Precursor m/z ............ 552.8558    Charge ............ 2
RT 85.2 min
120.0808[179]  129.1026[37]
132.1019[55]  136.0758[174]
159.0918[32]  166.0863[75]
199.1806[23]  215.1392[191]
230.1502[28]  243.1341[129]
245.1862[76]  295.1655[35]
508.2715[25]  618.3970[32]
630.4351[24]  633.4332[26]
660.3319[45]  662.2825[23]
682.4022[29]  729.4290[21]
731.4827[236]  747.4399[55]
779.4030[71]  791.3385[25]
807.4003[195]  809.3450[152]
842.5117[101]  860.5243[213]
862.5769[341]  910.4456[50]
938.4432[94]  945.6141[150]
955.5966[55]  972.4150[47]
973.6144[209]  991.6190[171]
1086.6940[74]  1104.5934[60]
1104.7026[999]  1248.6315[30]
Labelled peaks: {"132.10": "y1+", "245.19": "y2+", "633.43": "y5+", "862.58": "y7+", "991.62": "y8+", "243.13": "b2+", "747.44": "b6+", "860.52": "b7+", "973.61": "b8+", "729.43": "b6-H2O+", "842.51": "b7-H2O+", "955.60": "b8-H2O+", "215.14": "a2+", "945.61": "a8+", "1104.70": "p+", "120.08": "imm. F"}
Peptide: IETKKFLLI
Match confidence: 0.99
Calculated monoisotopic mass: 1103.6954 Da
Share of listed intensity explained: 65%
Backbone bonds with an ion: 6 of 8
Precursor neutral mass: 1103.697 Da
Order not shown by the fragments: T3-K4, K5-F6

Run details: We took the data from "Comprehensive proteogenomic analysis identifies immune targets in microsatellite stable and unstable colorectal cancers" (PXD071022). Organism: Homo sapiens. Experimental condition: material: primary tumor tissue (large intestine); clinical group: mucinous adenocarcinoma; extract: HLA class I peptides (W6/32 immunoprecipitation). Digestion protocol: none (no protease). MS/MS acquired on Orbitrap Ascend.